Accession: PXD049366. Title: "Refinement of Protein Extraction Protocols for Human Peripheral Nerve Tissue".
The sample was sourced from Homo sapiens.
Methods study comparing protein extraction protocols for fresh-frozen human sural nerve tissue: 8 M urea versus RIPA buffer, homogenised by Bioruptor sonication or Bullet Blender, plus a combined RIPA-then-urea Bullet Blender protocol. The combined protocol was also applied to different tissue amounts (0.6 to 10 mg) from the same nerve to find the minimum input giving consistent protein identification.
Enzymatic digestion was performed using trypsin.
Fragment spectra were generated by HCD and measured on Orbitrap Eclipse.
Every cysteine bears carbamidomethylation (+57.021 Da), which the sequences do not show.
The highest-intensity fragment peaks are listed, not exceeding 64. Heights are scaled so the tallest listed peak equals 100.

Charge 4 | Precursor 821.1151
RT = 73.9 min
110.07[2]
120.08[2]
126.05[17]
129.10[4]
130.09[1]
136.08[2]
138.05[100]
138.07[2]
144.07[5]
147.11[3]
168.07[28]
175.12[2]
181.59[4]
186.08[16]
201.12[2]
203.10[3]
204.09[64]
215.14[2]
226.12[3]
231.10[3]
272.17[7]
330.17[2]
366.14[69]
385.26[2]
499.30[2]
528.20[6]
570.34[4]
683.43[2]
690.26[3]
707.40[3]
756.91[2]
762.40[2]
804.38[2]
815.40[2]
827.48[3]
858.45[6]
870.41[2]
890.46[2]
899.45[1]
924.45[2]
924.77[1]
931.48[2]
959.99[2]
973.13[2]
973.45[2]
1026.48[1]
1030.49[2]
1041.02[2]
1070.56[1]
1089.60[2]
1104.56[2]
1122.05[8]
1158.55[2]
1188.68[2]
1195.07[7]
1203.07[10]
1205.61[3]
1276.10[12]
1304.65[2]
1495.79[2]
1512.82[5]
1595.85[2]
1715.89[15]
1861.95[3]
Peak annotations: 175.12 is y1 +R, 272.17 is y2 +P, 385.26 is y3 +I, 499.30 is y4 +N, 570.34 is y5 +A, 683.43 is y6 +L, 827.48 is y8 +GS, 1070.56 is y10 +EN, 215.14 is b2 +IT, 330.17 is b3 +D, 138.05 is oxonium HexNAc fragment, 144.07 is oxonium HexNAc fragment, 168.07 is oxonium HexNAc-2H2O, 186.08 is oxonium HexNAc-H2O, 204.09 is oxonium HexNAc, 366.14 is oxonium HexHexNAc, 528.20 is oxonium Hex2HexNAc, 756.91 is Y0++, 858.45 is Y1++, 931.48 is Y1+Fuc++, 959.99 is Y2++, 1041.02 is Y3++, 1122.05 is Y4++, 1203.07 is Y5++, 1512.82 is Y0, 1715.89 is Y1, 1861.95 is Y1+Fuc, 201.12 is int. SL
Suggested sequence: ITDIEN[+1768.6395]GSLANIPR (0.90)
Modified residues: an N-glycan of composition HexNAc4Hex5Fuc1 on N6
Monoisotopic mass: 3280.4339 Da
Backbone bonds with an ion: 10 of 13
From protein: Asporin (ASPN, Q9BXN1)
Observed mass: 3280.431 Da